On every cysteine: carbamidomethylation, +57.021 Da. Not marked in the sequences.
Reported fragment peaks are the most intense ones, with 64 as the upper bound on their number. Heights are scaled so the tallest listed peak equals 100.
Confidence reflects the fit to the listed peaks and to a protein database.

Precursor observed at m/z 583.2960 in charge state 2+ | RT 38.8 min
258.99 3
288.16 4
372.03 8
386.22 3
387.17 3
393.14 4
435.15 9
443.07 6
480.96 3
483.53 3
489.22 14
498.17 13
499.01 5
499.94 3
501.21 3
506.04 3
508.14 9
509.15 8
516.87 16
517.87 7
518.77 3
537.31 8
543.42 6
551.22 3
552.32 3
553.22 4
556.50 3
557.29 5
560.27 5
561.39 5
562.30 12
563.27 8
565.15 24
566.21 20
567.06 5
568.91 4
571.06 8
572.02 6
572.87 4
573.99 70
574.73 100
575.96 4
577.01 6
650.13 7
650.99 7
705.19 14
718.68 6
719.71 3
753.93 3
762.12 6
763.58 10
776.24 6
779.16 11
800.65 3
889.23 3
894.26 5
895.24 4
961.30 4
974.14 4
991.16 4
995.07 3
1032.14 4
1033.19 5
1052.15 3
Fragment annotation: 288.16 = y2, 435.15 = y3, 650.13 = y5, 779.16 = y6, 894.26 = y7, 387.17 = b4, 991.16 = b9, 489.22 = y8-H2O^2, 498.17 = y8^2 or b5-H2O, 573.99 = p-H2O^2
Candidate sequences:
1. LGTDENTFIR 0.99
Molecular formula: C50H80N14O18
Theoretical neutral mass: 1164.5775 Da
Bonds covered: 6 of 9
Observed mass: 1164.577 Da

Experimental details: The digesting enzyme was trypsin. The fragmentation method was CID. Low-resolution MS/MS; allow 0.5 m/z on fragment masses.